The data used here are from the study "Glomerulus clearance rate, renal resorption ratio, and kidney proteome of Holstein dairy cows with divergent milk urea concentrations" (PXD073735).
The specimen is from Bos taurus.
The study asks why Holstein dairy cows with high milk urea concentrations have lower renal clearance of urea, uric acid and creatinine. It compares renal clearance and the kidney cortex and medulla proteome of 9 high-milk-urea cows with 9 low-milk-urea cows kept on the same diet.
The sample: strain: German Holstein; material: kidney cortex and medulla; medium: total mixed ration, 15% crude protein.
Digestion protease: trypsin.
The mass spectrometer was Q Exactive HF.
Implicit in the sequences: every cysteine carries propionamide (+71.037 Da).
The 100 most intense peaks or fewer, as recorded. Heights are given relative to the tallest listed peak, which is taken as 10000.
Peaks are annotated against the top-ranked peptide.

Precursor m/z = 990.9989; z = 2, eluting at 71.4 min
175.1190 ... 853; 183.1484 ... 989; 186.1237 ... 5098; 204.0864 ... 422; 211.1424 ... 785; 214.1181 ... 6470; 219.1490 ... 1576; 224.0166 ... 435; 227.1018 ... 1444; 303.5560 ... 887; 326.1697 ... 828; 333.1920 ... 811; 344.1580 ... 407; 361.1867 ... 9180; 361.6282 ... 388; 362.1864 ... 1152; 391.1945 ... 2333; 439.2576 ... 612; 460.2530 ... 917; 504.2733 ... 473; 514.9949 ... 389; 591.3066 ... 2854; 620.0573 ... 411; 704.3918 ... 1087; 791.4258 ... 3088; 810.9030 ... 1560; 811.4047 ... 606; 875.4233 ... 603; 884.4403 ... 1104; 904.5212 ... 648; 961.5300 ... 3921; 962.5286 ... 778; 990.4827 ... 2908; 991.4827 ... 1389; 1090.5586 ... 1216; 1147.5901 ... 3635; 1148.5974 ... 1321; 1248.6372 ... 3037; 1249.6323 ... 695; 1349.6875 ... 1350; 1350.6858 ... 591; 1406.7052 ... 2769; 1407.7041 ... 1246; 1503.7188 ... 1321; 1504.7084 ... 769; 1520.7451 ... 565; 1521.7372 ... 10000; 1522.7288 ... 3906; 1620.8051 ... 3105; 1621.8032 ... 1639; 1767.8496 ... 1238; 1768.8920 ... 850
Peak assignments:
175.1190 y1
186.1237 a2
214.1181 b2
333.1920 a3
344.1580 b3-NH3
361.1867 b3
362.1864 b3 M+1
391.1945 y3
460.2530 b4
504.2733 y4
591.3066 y5
704.3918 y6
791.4258 y7
810.9030 y16(2+)
811.4047 y16(2+) M+1
875.4233 y17-H2O(2+)
884.4403 y17(2+)
904.5212 y8
961.5300 y9
962.5286 y9 M+1
1090.5586 y10
1147.5901 y11
1148.5974 y11 M+1
1248.6372 y12
1249.6323 y12 M+1
1349.6875 y13
1350.6858 y13 M+1
1406.7052 y14
1407.7041 y14 M+1
1503.7188 y15-H2O
1521.7372 y15
1522.7288 y15 M+1
1620.8051 y16
1621.8032 y16 M+1
1767.8496 y17
Leading candidate: NVFVN[Deamidated]GTTGEGLSLSISER
Confidence: near certain
Close rivals: none
Elemental formula: C84H137N23O32
Calculated monoisotopic mass: 1979.9800 Da
Error: +1.6 ppm
Intensity explained: 84%
Backbone bonds with an ion: 16 of 18
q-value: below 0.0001
Protein: N-acetylneuraminate lyase (NPL, Q29RY9)
Position in protein: 45-63